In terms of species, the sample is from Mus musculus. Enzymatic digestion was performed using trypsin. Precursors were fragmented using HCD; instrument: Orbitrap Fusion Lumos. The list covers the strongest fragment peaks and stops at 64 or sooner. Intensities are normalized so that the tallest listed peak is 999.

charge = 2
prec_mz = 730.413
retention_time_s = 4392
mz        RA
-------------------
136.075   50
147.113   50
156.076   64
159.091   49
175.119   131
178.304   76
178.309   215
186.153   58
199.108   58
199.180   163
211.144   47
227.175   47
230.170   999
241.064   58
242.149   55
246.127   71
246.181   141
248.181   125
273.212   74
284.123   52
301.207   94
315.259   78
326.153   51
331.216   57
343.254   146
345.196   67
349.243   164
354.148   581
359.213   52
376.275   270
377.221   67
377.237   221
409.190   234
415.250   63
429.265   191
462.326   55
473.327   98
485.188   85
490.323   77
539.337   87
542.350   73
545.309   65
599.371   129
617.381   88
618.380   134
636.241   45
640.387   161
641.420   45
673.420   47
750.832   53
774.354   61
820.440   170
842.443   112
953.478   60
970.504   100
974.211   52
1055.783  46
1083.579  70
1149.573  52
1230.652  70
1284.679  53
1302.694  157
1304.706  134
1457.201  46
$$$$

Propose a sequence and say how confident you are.
(tmt)-FLQSDTYK(tmt), high, 99%

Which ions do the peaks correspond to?
136.075 imm Y, 230.170 intact tag, 349.243 a1, 376.275 y1, 377.237 b1, 462.326 a2, 490.323 b2, 539.337 y2, 618.380 b3, 640.387 y3, 820.440 b5, 842.443 y5, 953.478 y6-NH3, 970.504 y6, 1083.579 y7

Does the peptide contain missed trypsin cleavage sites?
No missed cleavages.

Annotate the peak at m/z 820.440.
The annotation at m/z 820.440 is b5, which stands for the first 5 residues (FLQSD), charge 1+.